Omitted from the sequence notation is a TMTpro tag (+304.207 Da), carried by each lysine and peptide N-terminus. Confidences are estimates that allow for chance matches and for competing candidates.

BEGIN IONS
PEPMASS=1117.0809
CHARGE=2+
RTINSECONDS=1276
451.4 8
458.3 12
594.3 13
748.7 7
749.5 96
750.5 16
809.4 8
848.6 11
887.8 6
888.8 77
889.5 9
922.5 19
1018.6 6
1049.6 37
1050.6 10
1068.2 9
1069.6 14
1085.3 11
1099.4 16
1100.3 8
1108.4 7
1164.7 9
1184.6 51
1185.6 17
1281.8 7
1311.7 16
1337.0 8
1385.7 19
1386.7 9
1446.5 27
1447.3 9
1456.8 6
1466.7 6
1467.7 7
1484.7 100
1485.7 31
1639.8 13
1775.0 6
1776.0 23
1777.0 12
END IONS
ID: SSDTNIFDSNVPSNK (prob. 99%)
Molecular formula: C83[13C]14H155N21[15N]4O34
Theoretical neutral mass: 2232.1519 Da
Precursor error: -2.1 ppm
Matched intensity: 67%
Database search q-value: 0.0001
Observed mass: 2232.147 Da
Stretches of unproven order: S1-D3, T4-N5, S9-N10, P12-N14
Fragment matches: y1 at 451.4; b3 at 594.3; y4 at 749.5; y4 13C at 750.5; b5 at 809.4; y5 at 848.6; b6 at 922.5; y7 at 1049.6; y7 13C at 1050.6; b7 at 1069.6; prec-H2O++ at 1108.4; y8 at 1164.7; b8 at 1184.6; b8 13C at 1185.6; y9 at 1311.7; b10 at 1385.7; b10 13C at 1386.7; a11 at 1456.8; b11-H2O at 1466.7; b11-NH3 at 1467.7; b11 at 1484.7; b11 13C at 1485.7; y12 at 1639.8

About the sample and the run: Species of origin: Homo sapiens. Sample conditions: strain: HEK293T; material: cultured cells; extract: AHA-labelled newly synthesized proteins, streptavidin enrichment. Digestion: trypsin. Note that the data were acquired on Orbitrap Fusion Lumos with CID fragmentation. Fragments were measured at unit resolution, so match them within 0.5 m/z.